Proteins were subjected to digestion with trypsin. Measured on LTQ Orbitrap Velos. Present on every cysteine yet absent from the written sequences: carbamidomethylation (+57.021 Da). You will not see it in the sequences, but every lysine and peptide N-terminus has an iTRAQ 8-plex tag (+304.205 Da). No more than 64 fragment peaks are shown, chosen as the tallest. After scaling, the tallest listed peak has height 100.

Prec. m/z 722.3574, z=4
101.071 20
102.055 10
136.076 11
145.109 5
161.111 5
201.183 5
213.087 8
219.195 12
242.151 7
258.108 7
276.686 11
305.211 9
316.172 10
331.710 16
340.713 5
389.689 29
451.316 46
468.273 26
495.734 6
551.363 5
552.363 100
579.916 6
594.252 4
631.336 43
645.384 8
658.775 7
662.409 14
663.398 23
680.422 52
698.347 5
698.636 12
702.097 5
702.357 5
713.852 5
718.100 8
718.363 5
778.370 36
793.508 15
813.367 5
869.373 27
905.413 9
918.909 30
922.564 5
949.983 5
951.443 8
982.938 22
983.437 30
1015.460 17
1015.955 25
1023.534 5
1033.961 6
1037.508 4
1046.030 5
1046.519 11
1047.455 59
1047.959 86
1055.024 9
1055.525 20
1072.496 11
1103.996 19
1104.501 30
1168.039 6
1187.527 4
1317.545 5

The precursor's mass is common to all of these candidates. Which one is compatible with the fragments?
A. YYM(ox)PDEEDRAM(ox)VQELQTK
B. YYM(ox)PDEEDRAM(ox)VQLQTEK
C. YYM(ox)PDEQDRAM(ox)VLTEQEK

YYM(ox)PDEEDRAM(ox)VQELQTK, choice A. b and y ions matched to peaks: 16 for A, 9 for B and 5 for C.

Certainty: 0.99
Fragment annotation: 101.071 Imm-Q, 102.055 Imm-E, 136.076 Imm-Y, 213.087 int(PD), 242.151 int(LQ), 258.108 int(QE), 276.686 y2++, 305.211 whole tag, 331.710 y3-H2O++, 340.713 y3++, 451.316 y1, 468.273 b1, 552.363 y2, 631.336 b2, 662.409 y3-H2O, 663.398 y3-NH3, 680.422 y3, 718.100 precursor-NH3++++, 778.370 b3, 793.508 y4, 869.373 b11++, 918.909 b12++, 982.938 b13++, 983.437 b13++ iso1, 1046.030 y15-H2O++, 1046.519 y15-NH3++, 1047.455 b14++, 1047.959 b14++ iso1, 1055.024 y15++, 1055.525 y15++ iso1, 1103.996 b15++, 1104.501 b15++ iso1, 1168.039 b16++